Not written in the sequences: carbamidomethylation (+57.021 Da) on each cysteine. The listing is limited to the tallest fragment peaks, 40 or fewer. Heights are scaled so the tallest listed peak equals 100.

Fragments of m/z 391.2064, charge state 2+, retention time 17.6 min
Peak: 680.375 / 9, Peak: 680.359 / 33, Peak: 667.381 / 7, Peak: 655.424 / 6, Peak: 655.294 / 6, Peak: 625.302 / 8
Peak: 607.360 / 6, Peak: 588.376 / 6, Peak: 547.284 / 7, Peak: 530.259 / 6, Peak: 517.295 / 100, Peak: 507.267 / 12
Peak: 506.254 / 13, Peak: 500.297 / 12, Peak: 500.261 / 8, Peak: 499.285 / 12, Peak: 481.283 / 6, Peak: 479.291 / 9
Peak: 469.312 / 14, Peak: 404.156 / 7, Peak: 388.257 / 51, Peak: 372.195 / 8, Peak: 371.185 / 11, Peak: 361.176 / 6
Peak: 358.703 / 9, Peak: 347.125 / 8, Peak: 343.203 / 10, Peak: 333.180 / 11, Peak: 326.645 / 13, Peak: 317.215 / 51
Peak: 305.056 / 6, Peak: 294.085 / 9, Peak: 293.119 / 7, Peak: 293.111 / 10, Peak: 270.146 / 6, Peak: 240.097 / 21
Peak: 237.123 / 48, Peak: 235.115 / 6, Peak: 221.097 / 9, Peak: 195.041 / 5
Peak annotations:
y3 +GLK 317.215
y4 +A 388.257
y5 +E 517.295
y6 +Y 680.359
y5-H2O 499.285
a2 237.123
int YE 293.111
Proposed sequence: TYEAGLK - high
Formula: C35H56N8O12
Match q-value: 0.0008
Species: Caulobacter vibrioides
Measured neutral mass: 780.398 Da

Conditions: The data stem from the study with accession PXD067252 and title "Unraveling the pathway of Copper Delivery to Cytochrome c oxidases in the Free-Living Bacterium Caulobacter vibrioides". Origin (species): Caulobacter vibrioides NA1000. Sample conditions: strain: NA1000; material: whole cells. Proteins were proteolysed with trypsin. Spectra from timsTOF Pro.